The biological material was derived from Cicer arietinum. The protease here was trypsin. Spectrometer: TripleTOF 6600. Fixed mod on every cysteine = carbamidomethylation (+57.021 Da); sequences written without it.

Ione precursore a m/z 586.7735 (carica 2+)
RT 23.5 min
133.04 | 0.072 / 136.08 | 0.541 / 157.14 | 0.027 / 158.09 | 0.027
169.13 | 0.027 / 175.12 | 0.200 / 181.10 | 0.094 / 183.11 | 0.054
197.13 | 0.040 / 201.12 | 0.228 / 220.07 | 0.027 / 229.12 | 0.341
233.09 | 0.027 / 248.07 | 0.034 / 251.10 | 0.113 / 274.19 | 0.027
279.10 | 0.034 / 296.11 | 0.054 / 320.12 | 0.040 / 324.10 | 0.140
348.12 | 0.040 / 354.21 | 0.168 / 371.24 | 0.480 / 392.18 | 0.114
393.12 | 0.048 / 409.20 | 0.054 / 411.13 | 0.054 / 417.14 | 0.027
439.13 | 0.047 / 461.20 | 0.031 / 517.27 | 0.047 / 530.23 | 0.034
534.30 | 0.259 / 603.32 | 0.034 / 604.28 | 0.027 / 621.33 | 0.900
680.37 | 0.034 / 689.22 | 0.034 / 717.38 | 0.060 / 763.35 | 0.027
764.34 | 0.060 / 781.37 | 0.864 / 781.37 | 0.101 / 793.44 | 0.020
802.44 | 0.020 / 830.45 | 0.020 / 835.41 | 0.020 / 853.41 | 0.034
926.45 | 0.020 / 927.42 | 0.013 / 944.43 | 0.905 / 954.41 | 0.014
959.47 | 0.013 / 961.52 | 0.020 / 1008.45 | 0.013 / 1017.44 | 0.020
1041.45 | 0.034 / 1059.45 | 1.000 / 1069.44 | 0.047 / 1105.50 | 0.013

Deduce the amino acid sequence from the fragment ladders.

The precursor sits at m/z 586.7735 with charge 2+, so the neutral mass is 1171.532 Da.

In the y series, reading runs from the C-terminus and begins at water plus a proton (19.018):
y1 175.12: +156.10 = R
y2 274.19: +99.07 = V
y3 371.24: +97.05 = P
y4 534.30: +163.06 = Y
y5 621.33: +87.03 = S
y6 781.37: +160.04 = C(+57.02)
y7 944.43: +163.06 = Y
y8 1059.45: +115.02 = D
Final y -> MH+: 113.09 = L/I

b series, read from the N-terminus, starting from a proton (1.007):
b2 229.12: +228.11 = possibly D + L/I, or E + V, or M + P
b3 392.18: +163.06 = Y

The matching peptide is IDYCSYPVR; 1171.533 Da is its calculated mass. The masses do not tell L from I, so that choice is not read from the ladders.

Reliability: 0.99
Ions assigned:
mz,ion
133.04,C(cam) immonium
136.08,Y immonium
158.09,y1-NH3
169.13,int PV-CO
175.12,y1
197.13,int PV
201.12,a2
220.07,int CS-CO
229.12,b2
248.07,int CS
251.10,int SY
274.19,y2
279.10,int DY
324.10,int YC
354.21,y3-NH3
371.24,y3
392.18,b3
393.12,int YCS-H2O
411.13,int YCS
439.13,int DYC
517.27,y4-NH3
530.23,y8^2+
534.30,y4
603.32,y5-H2O
621.33,y5
763.35,y6-H2O
764.34,y6-NH3
781.37,y6
927.42,y7-NH3
944.43,y7
1041.45,y8-H2O
1059.45,y8